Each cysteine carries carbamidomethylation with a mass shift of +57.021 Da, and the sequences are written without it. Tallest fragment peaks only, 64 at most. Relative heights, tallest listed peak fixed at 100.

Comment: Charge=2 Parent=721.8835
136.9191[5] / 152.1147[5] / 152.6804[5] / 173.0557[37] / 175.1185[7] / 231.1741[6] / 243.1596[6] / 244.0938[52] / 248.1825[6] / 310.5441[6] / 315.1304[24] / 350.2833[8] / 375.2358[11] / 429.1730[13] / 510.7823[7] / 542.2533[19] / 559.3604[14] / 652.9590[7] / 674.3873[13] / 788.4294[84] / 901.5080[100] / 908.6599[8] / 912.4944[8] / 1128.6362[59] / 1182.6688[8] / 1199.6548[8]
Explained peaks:
y1	175.1185
y3	375.2358
y5	559.3604
y6	674.3873
y7	788.4294
y8	901.5080
y10	1128.6362
y11	1199.6548
b1	173.0557
b2	244.0938
b3	315.1304
b4	429.1730
b5	542.2533
y11-NH3	1182.6688
First choice: [Carbamyl]-EAANLLNDALSIR, fairly confident
Modified residues: carbamylation on the N-terminus
Matched intensity: 86%
Backbone bonds with an ion: 10 of 12
Residues the ladder does not order: A9-L10, S11-I12

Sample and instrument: The study's record names Spodoptera frugiperda and Trichoplusia ni. The sample: strain: High Five; material: cells; extract: tryptic peptides, high pH reversed-phase prefractionated; method: MaxQuant Andromeda peak list, HCD FTMS. Protease used: trypsin. Fragments with a clear isotope pattern were recalculated as singly charged ions.